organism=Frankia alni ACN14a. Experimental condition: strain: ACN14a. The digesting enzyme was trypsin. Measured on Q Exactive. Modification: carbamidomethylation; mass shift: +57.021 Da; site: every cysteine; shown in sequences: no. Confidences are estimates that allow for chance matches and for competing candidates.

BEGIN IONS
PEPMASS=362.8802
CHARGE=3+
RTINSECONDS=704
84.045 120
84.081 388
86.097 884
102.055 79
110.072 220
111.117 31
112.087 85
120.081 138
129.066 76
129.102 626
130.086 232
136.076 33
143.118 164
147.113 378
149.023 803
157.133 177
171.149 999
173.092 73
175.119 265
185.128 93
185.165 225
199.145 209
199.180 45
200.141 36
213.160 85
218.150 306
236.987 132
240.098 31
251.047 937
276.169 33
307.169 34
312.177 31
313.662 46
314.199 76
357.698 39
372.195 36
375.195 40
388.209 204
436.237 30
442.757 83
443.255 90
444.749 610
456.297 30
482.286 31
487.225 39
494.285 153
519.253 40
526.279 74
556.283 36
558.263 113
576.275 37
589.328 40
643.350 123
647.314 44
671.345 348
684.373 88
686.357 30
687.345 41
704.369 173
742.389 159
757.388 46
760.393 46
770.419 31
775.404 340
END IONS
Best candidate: VVLASRNEAK
Probability: 0.99
Mods: none; Formula: C46H83N15O15; Explained intensity: 58%; Cleavages seen: 6 of 9; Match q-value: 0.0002; From protein: dITP/XTP pyrophosphatase (FRAAL1502, Q0RQL6); Location: 3-12; Organism: Frankia alni; Neutral mass: 1085.619 Da
Peak labels: {"84.045": "Imm-E-H2O", "84.081": "Imm-K-NH3", "86.097": "Imm-L/I", "102.055": "Imm-E", "112.087": "Imm-R-NH3", "129.102": "y1-H2O", "130.086": "y1-NH3", "147.113": "y1", "157.133": "internal LA-CO", "171.149": "a2", "185.128": "internal LA", "185.165": "internal VL-CO", "199.145": "b2", "200.141": "y2-H2O", "213.160": "internal VL", "218.150": "y2", "388.209": "y7 2+", "436.237": "y8-NH3 2+", "444.749": "y8 2+", "487.225": "internal SRNE", "494.285": "y9 2+", "686.357": "y6-H2O", "687.345": "y6-NH3", "704.369": "y6", "775.404": "y7"}